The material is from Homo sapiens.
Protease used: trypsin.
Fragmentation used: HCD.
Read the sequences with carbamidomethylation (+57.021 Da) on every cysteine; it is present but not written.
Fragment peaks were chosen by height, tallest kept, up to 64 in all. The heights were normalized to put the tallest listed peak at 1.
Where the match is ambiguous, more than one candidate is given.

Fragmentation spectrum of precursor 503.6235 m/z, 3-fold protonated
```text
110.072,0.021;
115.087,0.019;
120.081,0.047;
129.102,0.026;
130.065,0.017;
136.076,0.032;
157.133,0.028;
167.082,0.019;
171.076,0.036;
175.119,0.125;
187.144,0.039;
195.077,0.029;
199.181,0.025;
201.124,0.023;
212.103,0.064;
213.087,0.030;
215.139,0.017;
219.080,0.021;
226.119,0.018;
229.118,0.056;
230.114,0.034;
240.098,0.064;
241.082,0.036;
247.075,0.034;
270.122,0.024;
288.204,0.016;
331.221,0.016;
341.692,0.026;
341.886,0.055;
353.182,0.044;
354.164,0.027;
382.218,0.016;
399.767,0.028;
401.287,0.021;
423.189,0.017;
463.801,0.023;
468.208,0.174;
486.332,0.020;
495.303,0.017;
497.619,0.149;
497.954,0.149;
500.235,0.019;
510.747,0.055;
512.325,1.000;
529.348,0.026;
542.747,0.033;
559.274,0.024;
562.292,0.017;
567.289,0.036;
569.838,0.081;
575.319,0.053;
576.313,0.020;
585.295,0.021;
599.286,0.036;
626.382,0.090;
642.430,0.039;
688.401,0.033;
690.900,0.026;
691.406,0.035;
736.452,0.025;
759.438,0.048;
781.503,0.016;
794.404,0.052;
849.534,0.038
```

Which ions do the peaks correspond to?
y1 175.119
y2 288.204
y3 401.287
y4 529.348
y5 642.430
y6++ 399.767
y7++ 463.801
y8++ 512.325
y9++ 569.838
y10++ 626.382
y11++ 690.900
y6-NH3 781.503
b2-H2O 240.098
b2-NH3 241.082
b3-H2O 353.182
b3-NH3 354.164
b4-H2O 468.208
a2 230.114
precursor-H2O+++ 497.619
precursor-NH3+++ 497.954
int. LD-CO 201.124
int. DP 213.087
int. PQ 226.119
int. LD 229.118
int. PQR 382.218
int. PQRL 495.303
y11++ isotope 691.406

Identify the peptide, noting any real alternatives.
QELDPQRLQIIR [0.99]

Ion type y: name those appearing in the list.
y1, y2, y3, y4, y5, y6, y7, y8, y9, y10 and y11.

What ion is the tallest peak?
m/z: 512.325 | Ion: y8++ | Description: the last 8 residues (PQRLQIIR), charge 2+

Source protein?
BEN domain-containing protein 3 (BEND3, Q5T5X7), residues 441 to 452.